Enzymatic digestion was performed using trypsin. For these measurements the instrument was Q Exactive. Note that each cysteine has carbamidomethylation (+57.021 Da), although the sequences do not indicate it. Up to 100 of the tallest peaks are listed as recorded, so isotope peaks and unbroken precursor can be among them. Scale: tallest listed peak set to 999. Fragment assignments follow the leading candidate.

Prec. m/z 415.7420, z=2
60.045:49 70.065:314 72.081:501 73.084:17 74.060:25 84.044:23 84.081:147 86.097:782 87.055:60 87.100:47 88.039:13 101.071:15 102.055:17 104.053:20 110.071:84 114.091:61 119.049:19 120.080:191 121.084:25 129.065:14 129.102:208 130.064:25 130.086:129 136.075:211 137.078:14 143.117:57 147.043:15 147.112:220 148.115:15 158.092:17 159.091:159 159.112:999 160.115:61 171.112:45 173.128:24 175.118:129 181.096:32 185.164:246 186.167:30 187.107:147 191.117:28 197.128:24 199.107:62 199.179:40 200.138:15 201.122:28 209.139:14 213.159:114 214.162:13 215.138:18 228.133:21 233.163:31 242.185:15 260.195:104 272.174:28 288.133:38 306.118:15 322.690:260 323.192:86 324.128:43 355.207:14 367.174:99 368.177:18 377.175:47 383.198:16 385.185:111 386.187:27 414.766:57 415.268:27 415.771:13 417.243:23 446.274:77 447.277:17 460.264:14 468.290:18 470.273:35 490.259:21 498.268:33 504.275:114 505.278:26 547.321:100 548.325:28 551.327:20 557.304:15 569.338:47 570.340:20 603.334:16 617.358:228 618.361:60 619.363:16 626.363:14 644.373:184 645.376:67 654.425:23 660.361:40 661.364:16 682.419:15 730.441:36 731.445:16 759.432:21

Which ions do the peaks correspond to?
86.10 immonium L/I | 175.12 y1 | 143.12 a2 | 60.05 immonium S | 377.18 y3 | 87.10 immonium L/I 13C | 171.11 b2 | 660.36 y6 | 490.26 y4 | 228.13 b3 | 158.09 y1-NH3 | 661.36 y6 13C | 200.14 a3 | 88.04 immonium D

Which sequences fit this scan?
{"GLGLIDSR": "98%"}

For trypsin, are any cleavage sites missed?
No missed sites.

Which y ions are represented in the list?
y1, y3, y4 and y6.

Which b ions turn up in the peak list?
b2 and b3.